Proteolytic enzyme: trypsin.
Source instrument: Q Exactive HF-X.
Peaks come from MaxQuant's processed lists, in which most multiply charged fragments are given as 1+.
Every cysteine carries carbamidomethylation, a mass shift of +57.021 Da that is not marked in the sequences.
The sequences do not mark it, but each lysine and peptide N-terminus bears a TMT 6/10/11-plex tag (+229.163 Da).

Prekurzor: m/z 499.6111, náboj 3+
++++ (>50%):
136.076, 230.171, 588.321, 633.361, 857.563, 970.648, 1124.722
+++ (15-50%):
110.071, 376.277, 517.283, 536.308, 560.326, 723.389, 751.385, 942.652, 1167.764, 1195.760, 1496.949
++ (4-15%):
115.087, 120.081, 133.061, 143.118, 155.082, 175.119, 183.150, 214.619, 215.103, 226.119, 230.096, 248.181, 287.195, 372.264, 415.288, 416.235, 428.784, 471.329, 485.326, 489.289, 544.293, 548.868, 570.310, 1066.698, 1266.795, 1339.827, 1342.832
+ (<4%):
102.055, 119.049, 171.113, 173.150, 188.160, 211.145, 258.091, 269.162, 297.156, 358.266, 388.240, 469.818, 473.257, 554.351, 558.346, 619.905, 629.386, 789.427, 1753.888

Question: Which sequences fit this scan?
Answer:
  GETAYLPCK: 99%

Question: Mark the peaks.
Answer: b4 at 588.321, y3 at 633.361, Imm-Y at 136.076, cleaved tag at 230.171, y2 at 536.308, y1 at 376.277, b5 at 751.385, b3 at 517.283, a5 at 723.389, a4 at 560.326, b2 at 416.235, b1 at 287.195, a3 at 489.289, b4-H2O at 570.310, a2 at 388.240, y1-H2O at 358.266, Imm-E at 102.055

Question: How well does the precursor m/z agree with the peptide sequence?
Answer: Taking 499.6110 as the calculated m/z, the error equals +0.3 ppm.